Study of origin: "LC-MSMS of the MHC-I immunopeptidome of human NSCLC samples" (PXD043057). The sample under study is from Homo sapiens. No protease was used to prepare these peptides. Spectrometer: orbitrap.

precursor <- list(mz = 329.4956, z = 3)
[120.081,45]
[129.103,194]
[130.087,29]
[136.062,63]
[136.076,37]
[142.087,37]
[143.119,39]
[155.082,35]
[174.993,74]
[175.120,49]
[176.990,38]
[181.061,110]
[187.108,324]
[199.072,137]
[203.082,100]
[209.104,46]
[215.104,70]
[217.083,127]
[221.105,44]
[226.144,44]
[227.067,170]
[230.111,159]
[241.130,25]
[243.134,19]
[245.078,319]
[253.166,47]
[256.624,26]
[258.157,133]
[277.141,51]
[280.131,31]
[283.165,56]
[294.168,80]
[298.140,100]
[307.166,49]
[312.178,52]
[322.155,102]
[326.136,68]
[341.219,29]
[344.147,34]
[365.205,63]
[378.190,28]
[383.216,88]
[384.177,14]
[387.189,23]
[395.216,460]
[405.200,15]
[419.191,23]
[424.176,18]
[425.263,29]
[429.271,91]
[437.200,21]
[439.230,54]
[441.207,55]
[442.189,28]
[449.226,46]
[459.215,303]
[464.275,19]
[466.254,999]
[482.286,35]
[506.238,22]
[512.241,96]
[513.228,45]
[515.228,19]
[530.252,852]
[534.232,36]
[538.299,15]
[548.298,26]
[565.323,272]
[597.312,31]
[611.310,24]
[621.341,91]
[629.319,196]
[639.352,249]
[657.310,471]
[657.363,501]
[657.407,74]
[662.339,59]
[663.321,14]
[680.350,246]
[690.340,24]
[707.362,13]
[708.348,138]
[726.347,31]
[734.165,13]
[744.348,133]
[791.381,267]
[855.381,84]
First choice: IEDVAHRM[Oxidation] 99%
Modified residues: oxidation on M8
Chemical formula: C40H67N13O14S
Monoisotopic mass: 985.4651 Da
Organism: Homo sapiens
Stretches of unproven order: R7-M8
Peaks accounted for: y4-CH4SO (466.254), y4 (530.252), y3-CH4SO (395.216), y3 (459.215), y5-CH4SO (565.323), y6-CH4SO (680.350), y5 (629.319), y3++ (230.111), y2-CH4SO (258.157), y6 (744.348), y2 (322.155), y4-H2O (512.241), y7-H2O (855.381), int(EDV-H2O) (326.136), int(AHR) (365.205), y3-H2O (441.207), y4-NH3 (513.228), int(EDV) (344.147), y3-NH3 (442.189), y7++ (437.200), int(VAHR) (464.275), b2 (243.134), y7-CH4SO++ (405.200)